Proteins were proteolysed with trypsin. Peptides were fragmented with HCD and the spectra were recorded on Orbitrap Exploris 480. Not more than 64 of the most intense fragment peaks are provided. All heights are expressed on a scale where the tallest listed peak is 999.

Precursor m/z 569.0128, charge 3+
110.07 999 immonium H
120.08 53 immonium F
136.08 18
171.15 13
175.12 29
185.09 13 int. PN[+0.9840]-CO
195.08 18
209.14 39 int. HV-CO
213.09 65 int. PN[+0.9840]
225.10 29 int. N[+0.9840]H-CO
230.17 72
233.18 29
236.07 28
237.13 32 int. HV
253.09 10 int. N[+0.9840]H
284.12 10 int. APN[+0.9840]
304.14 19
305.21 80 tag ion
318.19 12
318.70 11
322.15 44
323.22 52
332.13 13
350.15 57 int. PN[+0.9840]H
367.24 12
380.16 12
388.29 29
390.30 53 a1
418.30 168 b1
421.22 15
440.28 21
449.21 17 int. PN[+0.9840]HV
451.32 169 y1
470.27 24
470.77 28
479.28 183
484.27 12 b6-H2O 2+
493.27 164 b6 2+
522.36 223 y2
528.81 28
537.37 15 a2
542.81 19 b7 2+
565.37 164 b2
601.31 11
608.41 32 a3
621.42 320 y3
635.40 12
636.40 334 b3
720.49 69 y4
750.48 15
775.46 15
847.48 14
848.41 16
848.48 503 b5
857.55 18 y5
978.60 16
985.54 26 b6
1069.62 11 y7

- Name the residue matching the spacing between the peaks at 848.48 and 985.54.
  Difference 137.06, in line with histidine (H) (residue mass 137.06).

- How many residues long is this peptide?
  Residues: 10.

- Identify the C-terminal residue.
  Residue: lysine (K).

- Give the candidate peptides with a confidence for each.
  [+304.2071]-IFAPN[+0.9840]HVVAK[+304.2071] [98%]

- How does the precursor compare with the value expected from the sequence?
  Calculated m/z: 569.0146; error: -3.2 ppm.

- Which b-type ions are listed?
  b1, b2, b3, b5, b6 and b7.

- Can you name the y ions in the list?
  y1, y2, y3, y4, y5 and y7.